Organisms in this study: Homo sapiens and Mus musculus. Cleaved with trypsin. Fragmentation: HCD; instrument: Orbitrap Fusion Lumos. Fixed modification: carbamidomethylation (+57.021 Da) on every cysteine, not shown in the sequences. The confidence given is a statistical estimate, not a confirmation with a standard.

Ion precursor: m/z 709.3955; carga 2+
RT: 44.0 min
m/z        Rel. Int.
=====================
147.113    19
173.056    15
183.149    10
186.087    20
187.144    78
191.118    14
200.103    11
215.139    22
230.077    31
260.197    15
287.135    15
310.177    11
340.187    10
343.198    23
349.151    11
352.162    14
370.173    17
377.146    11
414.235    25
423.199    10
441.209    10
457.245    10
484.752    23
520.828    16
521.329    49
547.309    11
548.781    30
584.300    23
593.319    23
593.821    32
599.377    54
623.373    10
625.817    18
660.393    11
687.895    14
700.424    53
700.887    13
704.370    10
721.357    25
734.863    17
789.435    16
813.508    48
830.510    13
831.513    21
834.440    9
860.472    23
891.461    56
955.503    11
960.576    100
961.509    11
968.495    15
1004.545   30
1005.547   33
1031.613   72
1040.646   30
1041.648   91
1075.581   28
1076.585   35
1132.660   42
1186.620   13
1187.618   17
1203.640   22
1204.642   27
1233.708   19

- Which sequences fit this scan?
  TIQAIGITYFYK
ID confidence: 90%
Alternatives: nothing close

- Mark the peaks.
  [(147.113, "y1"), (310.177, "y2"), (457.245, "y3"), (721.357, "y5"), (834.440, "y6"), (891.461, "y7"), (1004.545, "y8"), (1075.581, "y9"), (1203.640, "y10"), (215.139, "b2"), (343.198, "b3"), (414.235, "b4"), (1186.620, "y10-NH3"), (593.319, "y10-H2O^2"), (187.144, "a2"), (593.821, "y10-H2O^2 isotope"), (1005.547, "y8 isotope"), (1076.585, "y9 isotope"), (1187.618, "y10-NH3 isotope"), (1204.642, "y10 isotope")]

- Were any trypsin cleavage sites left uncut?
  There are none.

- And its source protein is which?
  DNA annealing helicase and endonuclease ZRANB3 (ZRANB3, Q5FWF4, Homo sapiens), residues 66 to 77.

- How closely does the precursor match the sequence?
  Theoretical m/z 709.3899; mass error +7.9 ppm.

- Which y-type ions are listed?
  y1, y2, y3, y5, y6, y7, y8, y9 and y10.